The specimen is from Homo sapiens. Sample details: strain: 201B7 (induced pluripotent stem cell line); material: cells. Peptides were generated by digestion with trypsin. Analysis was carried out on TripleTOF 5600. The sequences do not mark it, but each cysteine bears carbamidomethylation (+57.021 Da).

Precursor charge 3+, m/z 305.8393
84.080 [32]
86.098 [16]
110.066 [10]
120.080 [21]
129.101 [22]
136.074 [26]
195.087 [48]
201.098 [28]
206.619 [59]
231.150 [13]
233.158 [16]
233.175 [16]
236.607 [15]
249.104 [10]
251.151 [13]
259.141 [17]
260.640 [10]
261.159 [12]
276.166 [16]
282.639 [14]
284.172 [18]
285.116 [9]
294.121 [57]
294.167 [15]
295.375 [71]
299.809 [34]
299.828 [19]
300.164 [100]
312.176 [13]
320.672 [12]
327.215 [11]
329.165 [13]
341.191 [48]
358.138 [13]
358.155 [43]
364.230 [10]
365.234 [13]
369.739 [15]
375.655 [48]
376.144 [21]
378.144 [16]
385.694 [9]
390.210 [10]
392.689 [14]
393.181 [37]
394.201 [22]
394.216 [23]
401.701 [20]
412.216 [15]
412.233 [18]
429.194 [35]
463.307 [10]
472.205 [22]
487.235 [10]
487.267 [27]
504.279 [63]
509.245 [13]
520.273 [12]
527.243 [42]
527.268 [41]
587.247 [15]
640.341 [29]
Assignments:
  284.172 y2
  341.191 y3
  412.233 y4
  206.619 y4++
  640.341 y6
  320.672 y6++
  394.216 y7++
  276.166 b2
  504.279 b4
  129.101 y1-H2O
  509.245 y5-H2O
  385.694 y7-NH3++
  259.141 b2-NH3
  300.164 p-NH3+++
  84.080 Imm-K-NH3
  86.098 Imm-L/I
  120.080 Imm-F
Top candidate: KFLDAGHK - confident, 98%
Modified residues: none
Formula: C42H66N12O11
Monoisotopic mass: 914.4974 Da
Error: -1.4 ppm
Explained intensity: 35%
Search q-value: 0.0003
Source protein: Protein disulfide-isomerase A3 (PDIA3, P30101)
Residues: 289-296
Taxon: Homo sapiens
Measured neutral mass: 914.496 Da